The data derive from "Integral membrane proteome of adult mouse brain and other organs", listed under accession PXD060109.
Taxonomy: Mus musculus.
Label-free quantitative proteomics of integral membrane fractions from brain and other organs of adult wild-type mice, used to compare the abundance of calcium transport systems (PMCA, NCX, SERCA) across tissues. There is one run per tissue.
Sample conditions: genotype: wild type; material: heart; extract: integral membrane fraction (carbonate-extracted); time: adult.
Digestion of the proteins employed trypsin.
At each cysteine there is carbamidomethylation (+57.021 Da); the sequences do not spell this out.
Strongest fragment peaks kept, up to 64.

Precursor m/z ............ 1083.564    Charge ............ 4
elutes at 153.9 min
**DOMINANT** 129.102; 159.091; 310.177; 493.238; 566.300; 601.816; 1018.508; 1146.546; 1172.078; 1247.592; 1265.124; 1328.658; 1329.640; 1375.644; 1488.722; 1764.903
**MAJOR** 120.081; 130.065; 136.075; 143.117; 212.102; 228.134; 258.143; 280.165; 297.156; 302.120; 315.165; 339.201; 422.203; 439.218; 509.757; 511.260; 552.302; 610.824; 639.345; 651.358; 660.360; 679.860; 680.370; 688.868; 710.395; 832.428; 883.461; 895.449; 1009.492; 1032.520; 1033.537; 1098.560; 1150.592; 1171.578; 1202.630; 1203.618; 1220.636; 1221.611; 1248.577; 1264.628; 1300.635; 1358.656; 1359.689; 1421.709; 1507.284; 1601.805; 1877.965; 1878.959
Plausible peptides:
* EPVNAKPNWLAVGLSVGASVFMWIYLIQTHNEDVLEYK | near certain
Modifications: none
Matched intensity: 75%
Cleavages seen: 21 of 37
Protein: NADH dehydrogenase [ubiquinone] 1 subunit C1, mitochondrial (Ndufc1, Q9CQY9)
Residues: 33-70
Taxon: Mus musculus
Neutral mass: 4330.227 Da
Stretches of unproven order: E1-K6, P7-A11, S15-V16, G17-A18, S19-V20, F21-M22, E32-V34, Y37-K38
Interpreted peaks: F immonium = 120.081 | y1-H2O+ = 129.102 | Y immonium = 136.075 | W immonium = 159.091 | int. PN = 212.102 | int. AVG = 228.134 | int. GLS = 258.143 | y2+ = 310.177 | int. SVGA = 315.165 | b4-H2O+ = 422.203 | y3+ = 439.218 | b5-H2O+ = 493.238 | b9-H2O++ = 509.757 | y4+ = 552.302 | b10-H2O++ = 566.300 | b11-H2O++ = 601.816 | b11++ = 610.824 | b6+ = 639.345 | b12++ = 660.360 | b13-H2O++ = 679.860 | b13++ = 688.868 | b8-H2O+ = 832.428 | y7+ = 895.449 | y8+ = 1009.492 | b9-H2O+ = 1018.508 | y16++ = 1032.520 | y9+ = 1146.546 | y18++ = 1171.578 | y18++ iso1 = 1172.078 | b11-H2O+ = 1202.630 | b11-NH3+ = 1203.618 | b11+ = 1220.636 | y10+ = 1247.592 | y20++ = 1264.628 | y20++ iso1 = 1265.124 | y22++ = 1328.658 | b13-NH3+ = 1359.689 | y11+ = 1375.644 | y24++ = 1421.709 | y12+ = 1488.722 | y13+ = 1601.805 | y14+ = 1764.903 | y15+ = 1877.965 | y15+ iso1 = 1878.959